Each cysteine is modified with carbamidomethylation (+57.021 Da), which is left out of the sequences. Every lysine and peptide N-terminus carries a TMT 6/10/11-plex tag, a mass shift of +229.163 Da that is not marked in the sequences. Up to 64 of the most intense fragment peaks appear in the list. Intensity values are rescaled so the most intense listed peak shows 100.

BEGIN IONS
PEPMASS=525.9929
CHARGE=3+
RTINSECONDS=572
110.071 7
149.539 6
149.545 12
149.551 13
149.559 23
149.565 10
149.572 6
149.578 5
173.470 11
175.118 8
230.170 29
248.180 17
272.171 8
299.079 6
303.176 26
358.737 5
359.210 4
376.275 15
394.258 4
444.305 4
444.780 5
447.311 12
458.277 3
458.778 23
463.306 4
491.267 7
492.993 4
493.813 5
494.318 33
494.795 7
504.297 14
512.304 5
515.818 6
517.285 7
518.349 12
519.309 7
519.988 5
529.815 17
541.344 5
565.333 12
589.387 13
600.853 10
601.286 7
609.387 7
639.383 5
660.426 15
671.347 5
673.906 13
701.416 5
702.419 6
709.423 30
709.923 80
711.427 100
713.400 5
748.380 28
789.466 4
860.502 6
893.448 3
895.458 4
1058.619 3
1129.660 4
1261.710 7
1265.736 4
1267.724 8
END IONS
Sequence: EKAEAAAAK
Certainty: 99%
Elemental formula: C61[13C]12H125N14[15N]3O20
Theoretical neutral mass: 1574.9600 Da
Share of listed intensity explained: 26%
Bonds covered: 8 of 8
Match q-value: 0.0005
Source protein: Tryptophan--tRNA ligase, cytoplasmic (CTHT_0061760, G0SFE5)
Organism: Chaetomium thermophilum
Labelled peaks:
tag ion 230.170
b2^2 358.737
b1 359.210
y1 376.275
b3^2 394.258
y2 447.311
b4^2 458.778
y3 518.349
p-H2O^3 519.988
b6^2 529.815
b7^2 565.333
y4 589.387
b8^2 600.853
y8^2 609.387
y5 660.426
y6 789.466
y7 860.502
b6 1058.619
b7 1129.660

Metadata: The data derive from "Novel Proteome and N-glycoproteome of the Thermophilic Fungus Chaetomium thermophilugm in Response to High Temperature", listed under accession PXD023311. Sample from Thermochaetoides thermophila. Sample details: strain: CGMCC 3.17990; material: mycelium; medium: CCM medium; time: 3 days growth; temperature: 30, 50 and 55 °C mixed in one TMT set; fraction: 16. Enzyme: trypsin. MS2 spectra: HCD, acquired on Q Exactive Plus.